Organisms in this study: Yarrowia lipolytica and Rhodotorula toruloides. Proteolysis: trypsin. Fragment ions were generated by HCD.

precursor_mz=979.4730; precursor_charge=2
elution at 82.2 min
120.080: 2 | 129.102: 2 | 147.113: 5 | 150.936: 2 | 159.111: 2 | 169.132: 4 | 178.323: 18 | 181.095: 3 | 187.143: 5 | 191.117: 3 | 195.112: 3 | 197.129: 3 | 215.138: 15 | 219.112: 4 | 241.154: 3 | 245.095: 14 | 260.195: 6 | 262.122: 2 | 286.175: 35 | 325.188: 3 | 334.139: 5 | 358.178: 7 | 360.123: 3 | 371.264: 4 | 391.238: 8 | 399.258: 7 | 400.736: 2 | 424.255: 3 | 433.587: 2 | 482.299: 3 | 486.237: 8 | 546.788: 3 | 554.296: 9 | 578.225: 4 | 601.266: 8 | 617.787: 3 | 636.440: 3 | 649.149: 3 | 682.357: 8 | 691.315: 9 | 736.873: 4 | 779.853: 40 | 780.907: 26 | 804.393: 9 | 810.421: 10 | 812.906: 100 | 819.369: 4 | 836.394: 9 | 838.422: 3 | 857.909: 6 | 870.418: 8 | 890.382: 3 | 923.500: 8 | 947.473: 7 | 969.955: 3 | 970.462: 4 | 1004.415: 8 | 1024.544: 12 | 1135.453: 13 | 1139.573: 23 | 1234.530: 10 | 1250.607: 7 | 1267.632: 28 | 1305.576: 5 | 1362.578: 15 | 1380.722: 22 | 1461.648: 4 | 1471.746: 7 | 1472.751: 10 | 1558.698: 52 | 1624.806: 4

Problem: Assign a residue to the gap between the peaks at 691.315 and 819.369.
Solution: The interval measures 128.054 and matches glutamine (Q), residue mass 128.059.

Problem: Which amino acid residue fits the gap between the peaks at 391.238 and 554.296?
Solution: Subtraction gives 163.058, which matches the residue mass of tyrosine (Y) (163.063).

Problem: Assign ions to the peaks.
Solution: 120.080 -> imm(F), 129.102 -> y1-H2O, 147.113 -> y1, 187.143 -> internal TL-CO, 191.117 -> a2, 197.129 -> internal TL-H2O, 215.138 -> internal TL, 219.112 -> b2, 245.095 -> internal PM(ox), 260.195 -> y2, 334.139 -> b3, 358.178 -> internal PM(ox)L, 360.123 -> internal DPM(ox), 391.238 -> y3, 486.237 -> internal PM(ox)LQ, 554.296 -> y4, 578.225 -> b5, 601.266 -> internal PM(ox)LQD, 682.357 -> y5, 691.315 -> b6, 780.907 -> y13-CH4SO^2+, 804.393 -> y13-NH3^2+, 810.421 -> y6, 812.906 -> y13^2+, 819.369 -> b7, 838.422 -> y14-CH4SO^2+, 870.418 -> y14^2+, 923.500 -> y7, 947.473 -> p-CH4SO^2+, 970.462 -> p-H2O^2+, 1024.544 -> y8, 1139.573 -> y9, 1250.607 -> y10-NH3, 1267.632 -> y10, 1380.722 -> y11, 1624.806 -> y13

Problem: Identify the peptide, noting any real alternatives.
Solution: {"AFDPM(ox)LQDTLQQYMIK": "99%"}

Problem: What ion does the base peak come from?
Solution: The ion y13^2+ accounts for m/z 812.906: the last 13 residues (PMLQDTLQQYMIK), charge 2+.